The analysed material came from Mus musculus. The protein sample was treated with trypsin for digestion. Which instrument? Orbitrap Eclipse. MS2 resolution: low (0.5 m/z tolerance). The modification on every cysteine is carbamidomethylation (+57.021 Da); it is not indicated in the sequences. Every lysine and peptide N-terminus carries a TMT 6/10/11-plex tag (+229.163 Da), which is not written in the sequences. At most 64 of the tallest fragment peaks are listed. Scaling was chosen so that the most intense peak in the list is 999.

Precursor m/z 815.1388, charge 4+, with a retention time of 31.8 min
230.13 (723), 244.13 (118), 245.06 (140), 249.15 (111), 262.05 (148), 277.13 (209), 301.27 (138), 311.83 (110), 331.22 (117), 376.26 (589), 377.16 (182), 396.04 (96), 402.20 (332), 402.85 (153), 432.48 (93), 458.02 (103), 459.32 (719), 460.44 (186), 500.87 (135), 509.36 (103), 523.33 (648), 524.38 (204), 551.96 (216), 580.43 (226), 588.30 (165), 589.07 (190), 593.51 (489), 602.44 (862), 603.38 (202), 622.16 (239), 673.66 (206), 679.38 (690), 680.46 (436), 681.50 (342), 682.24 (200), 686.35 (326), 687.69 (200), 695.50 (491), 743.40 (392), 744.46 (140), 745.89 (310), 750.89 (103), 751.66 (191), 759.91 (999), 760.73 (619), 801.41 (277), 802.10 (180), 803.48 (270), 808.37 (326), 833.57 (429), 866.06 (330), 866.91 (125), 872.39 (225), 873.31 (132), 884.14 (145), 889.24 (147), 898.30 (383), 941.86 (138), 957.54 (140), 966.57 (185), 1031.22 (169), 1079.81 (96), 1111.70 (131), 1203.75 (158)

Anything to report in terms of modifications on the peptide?
Yes, report oxidation on M10 and oxidation on M20.

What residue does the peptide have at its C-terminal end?
Lysine (K)

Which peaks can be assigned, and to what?
759.91 b9(2+), 602.44 b7(2+), 523.33 y2, 376.26 y1, 695.50 b8(2+), 833.57 b10(2+), 743.40 y4, 898.30 b11(2+), 402.20 b3(2+), 686.35 y3, 803.48 b3, 872.39 y5, 551.96 b6(2+), 524.38 y2 isotope, 377.16 y1 isotope, 1203.75 b7, 744.46 y4 isotope, 873.31 y5 isotope, 331.22 b1

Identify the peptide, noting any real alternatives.
  TKDQNGTWEM(ox)ESNENFEGYM(ox)K: very strong, 99%

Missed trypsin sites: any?
1 (after K2).

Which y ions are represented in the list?
y1, y2, y3, y4 and y5.